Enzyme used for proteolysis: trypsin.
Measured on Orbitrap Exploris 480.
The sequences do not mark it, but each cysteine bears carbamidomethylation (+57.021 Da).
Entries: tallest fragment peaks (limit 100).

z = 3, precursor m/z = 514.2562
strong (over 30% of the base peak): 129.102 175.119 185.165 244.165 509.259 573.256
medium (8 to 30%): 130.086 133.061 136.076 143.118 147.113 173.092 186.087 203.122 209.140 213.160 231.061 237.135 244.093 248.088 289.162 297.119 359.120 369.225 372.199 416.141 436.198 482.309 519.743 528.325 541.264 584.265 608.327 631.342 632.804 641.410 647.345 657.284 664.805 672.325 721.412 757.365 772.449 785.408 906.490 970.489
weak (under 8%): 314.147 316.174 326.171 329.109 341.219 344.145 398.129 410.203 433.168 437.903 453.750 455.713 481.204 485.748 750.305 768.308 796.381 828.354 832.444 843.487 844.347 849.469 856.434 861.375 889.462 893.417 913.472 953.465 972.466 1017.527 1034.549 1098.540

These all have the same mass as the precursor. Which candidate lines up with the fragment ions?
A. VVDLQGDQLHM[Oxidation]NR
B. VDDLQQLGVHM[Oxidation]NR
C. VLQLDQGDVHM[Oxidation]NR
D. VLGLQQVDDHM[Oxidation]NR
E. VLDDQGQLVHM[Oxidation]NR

E, i.e. VLDDQGQLVHM[Oxidation]NR. Matched b and y ions by option: 4 for A, 8 for B, 8 for C, 6 for D and 12 for E.

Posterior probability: 0.99
Peak identities:
| m/z | ion |
|---|---|
| 185.165 | a2 |
| 509.259 | y4-CH4SO |
| 573.256 | y4 |
| 175.119 | y1 |
| 608.327 | y5-CH4SO |
| 906.490 | y8-CH4SO |
| 721.412 | y6-CH4SO |
| 672.325 | y5 |
| 785.408 | y6 |
| 213.160 | b2 |
| 372.199 | y3-CH4SO |
| 436.198 | y3 |
| 970.489 | y8 |
| 289.162 | y2 |
| 416.141 | internal-DDQG |
| 359.120 | internal-DDQ |
| 632.804 | y11-CH4SO^2+ |
| 664.805 | y11^2+ |
| 541.264 | y9-NH3^2+ |
| 849.469 | y7-CH4SO |
| 485.748 | y8^2+ |
| 453.750 | y8-CH4SO^2+ |
| 913.472 | y7 |
| 344.145 | internal-LDD |
| 341.219 | internal-QLV |
| 314.147 | internal-QGQ |
| 953.465 | y8-NH3 |
| 1098.540 | y9 |
| 1034.549 | y9-CH4SO |